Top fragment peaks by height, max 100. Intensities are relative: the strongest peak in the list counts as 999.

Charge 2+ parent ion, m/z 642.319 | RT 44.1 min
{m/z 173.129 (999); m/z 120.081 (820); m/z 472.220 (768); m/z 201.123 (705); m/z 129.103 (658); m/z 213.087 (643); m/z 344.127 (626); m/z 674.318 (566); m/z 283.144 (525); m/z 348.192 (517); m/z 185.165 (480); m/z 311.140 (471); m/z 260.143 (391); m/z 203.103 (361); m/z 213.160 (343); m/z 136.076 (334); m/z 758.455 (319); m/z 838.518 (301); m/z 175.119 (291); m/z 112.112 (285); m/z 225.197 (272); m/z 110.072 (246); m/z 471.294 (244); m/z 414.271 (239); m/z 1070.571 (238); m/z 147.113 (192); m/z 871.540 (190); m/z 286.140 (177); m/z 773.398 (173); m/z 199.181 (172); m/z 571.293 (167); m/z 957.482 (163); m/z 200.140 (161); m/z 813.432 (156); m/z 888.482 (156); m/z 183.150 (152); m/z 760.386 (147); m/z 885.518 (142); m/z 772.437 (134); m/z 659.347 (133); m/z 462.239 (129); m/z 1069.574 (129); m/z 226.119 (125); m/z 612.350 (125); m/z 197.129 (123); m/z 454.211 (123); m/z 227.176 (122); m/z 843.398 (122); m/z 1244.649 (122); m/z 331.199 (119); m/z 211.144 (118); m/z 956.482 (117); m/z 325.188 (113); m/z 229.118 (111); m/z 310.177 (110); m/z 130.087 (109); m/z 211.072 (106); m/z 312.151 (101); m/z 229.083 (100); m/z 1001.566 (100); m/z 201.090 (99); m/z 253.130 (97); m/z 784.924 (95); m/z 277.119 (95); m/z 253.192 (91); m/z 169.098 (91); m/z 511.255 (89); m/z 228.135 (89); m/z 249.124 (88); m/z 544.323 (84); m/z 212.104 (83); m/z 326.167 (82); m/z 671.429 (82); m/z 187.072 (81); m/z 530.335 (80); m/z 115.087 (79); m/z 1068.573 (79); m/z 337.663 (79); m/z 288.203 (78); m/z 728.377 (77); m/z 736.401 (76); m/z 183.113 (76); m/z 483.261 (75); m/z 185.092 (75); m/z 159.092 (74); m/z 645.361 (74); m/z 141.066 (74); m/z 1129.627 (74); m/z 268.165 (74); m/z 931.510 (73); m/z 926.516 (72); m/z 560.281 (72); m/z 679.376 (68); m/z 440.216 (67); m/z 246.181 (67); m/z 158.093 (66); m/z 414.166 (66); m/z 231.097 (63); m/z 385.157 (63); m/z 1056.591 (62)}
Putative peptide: SIFYVPDMKPS
Probability: 99%
Modifications: none; Monoisotopic mass: 1282.6268 Da; Backbone bonds with an ion: 7 of 10; Source protein: Heat shock protein 75 kDa, mitochondrial (TRAP1, Q12931); Position in protein: 341-351; Organism: Homo sapiens; Observed mass: 1282.623 Da; Cleavage: one end was not made by the enzyme; Residues whose order the peaks leave open: S1-I2, P6-D7, P10-S11
Peak annotations: immonium F 120.081, immonium Y 136.076, a2 173.129, b2-H2O 183.113, y2-H2O 185.092, b2 201.123, y2 203.103, y3 331.199, y6 2+ 337.663, int. PDM 344.127, b3 348.192, y4 462.239, int. PDMK 472.220, a4 483.261, b4 511.255, y6 674.318

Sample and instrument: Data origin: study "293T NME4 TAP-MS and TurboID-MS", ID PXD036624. Taxonomy: Homo sapiens. Recorded for this sample: strain: HEK293T; material: cells; treatment: bait: NME4. The proteins were cleaved with trypsin. The peptide ions were fragmented by HCD; the mass spectrometer was Q Exactive HF.